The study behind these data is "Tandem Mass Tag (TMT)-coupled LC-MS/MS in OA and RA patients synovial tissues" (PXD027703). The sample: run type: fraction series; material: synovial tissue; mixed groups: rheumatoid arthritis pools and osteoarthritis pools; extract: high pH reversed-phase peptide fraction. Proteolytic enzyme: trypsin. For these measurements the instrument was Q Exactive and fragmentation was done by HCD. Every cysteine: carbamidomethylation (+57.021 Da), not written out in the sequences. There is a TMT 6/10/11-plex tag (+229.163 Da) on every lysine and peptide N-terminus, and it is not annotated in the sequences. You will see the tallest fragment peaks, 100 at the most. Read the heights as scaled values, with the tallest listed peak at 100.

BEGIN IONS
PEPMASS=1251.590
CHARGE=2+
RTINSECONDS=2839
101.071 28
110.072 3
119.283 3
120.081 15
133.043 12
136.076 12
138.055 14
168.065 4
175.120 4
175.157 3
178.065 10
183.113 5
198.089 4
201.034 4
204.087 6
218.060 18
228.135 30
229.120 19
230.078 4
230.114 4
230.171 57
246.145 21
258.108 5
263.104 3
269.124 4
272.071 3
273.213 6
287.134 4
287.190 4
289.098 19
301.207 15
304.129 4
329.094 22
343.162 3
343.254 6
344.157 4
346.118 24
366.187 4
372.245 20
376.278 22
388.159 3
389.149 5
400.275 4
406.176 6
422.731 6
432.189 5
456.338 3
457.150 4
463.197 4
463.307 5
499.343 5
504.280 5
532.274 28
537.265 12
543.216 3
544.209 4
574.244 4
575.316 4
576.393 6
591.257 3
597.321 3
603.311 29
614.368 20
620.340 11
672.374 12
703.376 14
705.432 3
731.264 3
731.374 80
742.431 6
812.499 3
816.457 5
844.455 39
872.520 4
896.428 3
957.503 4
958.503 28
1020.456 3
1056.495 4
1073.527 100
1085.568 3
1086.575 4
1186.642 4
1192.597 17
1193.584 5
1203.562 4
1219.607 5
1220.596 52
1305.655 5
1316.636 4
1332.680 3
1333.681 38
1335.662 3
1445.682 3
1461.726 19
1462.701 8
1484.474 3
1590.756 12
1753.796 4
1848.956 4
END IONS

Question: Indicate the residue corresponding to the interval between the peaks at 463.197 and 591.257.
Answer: The interval measures 128.060 and matches glutamine (Q), residue mass 128.059.

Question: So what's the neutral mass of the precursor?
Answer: 2501.165 Da, calculated as (m/z − 1.00728) × 2.

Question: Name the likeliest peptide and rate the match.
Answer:
#1 AACAQLNDFLQEYGTQGCQV, probability 99%

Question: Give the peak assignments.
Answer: y2+ at 246.145, y3+ at 406.176, y4+ at 463.197, y5+ at 591.257, b1+ at 301.207, b2+ at 372.245, b3+ at 532.274, b4+ at 603.311, b5+ at 731.374, b6+ at 844.455, b7+ at 958.503, b8+ at 1073.527, b9+ at 1220.596, b10+ at 1333.681, b11+ at 1461.726, y2-H2O+ at 228.135, y2-NH3+ at 229.120, y3-NH3+ at 389.149, y15-H2O+ at 1753.796, b8-NH3+ at 1056.495, b9-NH3+ at 1203.562, b10-NH3+ at 1316.636, a1+ at 273.213, a3+ at 504.280, a4+ at 575.316, a5+ at 703.376, a6+ at 816.457, a9+ at 1192.597, int GC at 218.060, int ND at 230.078, int TQ at 230.114, int QE at 258.108, int DF at 263.104, int GTQ-H2O at 269.124, int GTQ at 287.134, int CQ at 289.098, int LND at 343.162, int GTQG at 344.157, int QGC at 346.118, imm(Q) at 101.071, imm(F) at 120.081, imm(C(cam)) at 133.043, imm(Y) at 136.076, intact tag at 230.171

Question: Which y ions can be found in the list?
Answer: y2, y3, y4 and y5.

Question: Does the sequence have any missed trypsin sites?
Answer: There are none.

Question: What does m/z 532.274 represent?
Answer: The ion b3+ gives the peak at m/z 532.274; it corresponds to the first 3 residues (AAC), charge 1+.

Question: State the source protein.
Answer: Complement C4-A (C4A, P0C0L4), residues 1725 to 1744; the same sequence is also encoded elsewhere (other genes: 1).